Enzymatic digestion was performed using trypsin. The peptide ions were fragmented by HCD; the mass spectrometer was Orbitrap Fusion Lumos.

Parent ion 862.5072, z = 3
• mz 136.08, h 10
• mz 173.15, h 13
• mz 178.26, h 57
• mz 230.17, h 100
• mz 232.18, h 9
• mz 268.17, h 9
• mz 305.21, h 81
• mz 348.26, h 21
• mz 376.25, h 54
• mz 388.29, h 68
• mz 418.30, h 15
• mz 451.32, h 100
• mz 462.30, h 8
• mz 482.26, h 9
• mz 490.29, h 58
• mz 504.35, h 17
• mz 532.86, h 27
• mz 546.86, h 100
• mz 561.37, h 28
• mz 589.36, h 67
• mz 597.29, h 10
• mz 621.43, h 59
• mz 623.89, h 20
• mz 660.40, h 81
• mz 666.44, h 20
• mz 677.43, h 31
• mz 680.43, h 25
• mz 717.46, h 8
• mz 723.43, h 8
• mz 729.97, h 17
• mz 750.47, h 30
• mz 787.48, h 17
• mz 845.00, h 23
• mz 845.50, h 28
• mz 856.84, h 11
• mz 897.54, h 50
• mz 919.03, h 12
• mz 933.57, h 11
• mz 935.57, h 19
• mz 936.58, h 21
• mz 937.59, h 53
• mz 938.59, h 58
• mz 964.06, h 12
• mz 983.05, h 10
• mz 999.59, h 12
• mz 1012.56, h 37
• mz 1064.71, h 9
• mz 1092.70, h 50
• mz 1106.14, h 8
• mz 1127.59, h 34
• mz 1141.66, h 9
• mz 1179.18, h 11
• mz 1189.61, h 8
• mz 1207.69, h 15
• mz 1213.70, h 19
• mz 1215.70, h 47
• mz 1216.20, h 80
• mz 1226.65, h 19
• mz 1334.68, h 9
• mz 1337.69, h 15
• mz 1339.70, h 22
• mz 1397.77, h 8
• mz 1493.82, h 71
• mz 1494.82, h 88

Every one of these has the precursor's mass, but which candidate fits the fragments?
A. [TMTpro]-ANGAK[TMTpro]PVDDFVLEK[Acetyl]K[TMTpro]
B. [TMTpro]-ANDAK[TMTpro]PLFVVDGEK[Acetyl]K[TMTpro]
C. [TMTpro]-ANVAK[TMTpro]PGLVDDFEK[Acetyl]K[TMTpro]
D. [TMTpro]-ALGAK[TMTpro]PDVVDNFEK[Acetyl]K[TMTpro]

C: [TMTpro]-ANVAK[TMTpro]PGLVDDFEK[Acetyl]K[TMTpro].

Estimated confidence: 0.90
Fragment ions:
int PGL	268.17
tag ion	305.21
a1	348.26
b1	376.25
y1	451.32
a2	462.30
int PGLVD	482.26
b2	490.29
int AK[TMTpro]	504.35
b5^2	546.86
a3	561.37
b3	589.36
int PGLVDD	597.29
y2	621.43
b7^2	623.89
b4	660.40
b8^2	680.43
int NVAK[TMTpro]	717.46
b9^2	729.97
y3	750.47
b10^2	787.48
b11^2	845.00
b11^2 13C	845.50
parent-NH3^3	856.84
y4	897.54
b13^2	983.05
y5	1012.56
a5	1064.71
b5	1092.70
y6	1127.59
y7	1226.65
y10	1493.82
y10 13C	1494.82